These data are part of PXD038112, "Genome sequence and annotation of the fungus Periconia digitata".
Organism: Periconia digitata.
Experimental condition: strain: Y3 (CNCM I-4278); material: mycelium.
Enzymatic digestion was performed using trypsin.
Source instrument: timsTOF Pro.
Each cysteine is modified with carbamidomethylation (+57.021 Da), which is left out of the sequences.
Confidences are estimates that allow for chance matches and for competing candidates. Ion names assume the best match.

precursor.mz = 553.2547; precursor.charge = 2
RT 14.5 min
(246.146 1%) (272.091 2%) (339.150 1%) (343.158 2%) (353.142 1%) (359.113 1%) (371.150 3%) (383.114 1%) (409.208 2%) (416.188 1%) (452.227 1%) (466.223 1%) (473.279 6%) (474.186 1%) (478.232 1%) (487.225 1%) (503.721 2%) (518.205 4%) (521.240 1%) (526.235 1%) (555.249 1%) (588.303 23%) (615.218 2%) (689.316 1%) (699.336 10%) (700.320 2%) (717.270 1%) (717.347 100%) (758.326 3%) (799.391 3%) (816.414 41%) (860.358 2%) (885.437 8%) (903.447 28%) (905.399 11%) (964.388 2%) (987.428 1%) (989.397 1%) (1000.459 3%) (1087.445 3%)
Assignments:
717.347  y6
816.414  y7
903.447  y8
588.303  y5
699.336  y6-18
885.437  y8-18
473.279  y4
518.205  b5
799.391  y7-17
371.150  b4-18
343.158  internal DNL
700.320  y6-17
860.358  b8
615.218  b6-18
452.227  y8^2
487.225  y9-17^2
ID: DSSVEDNLAR, probability 0.99
Mods: none
Elemental formula: C43H72N14O20
Share of listed intensity explained: 83%
Bonds covered: 6 of 9
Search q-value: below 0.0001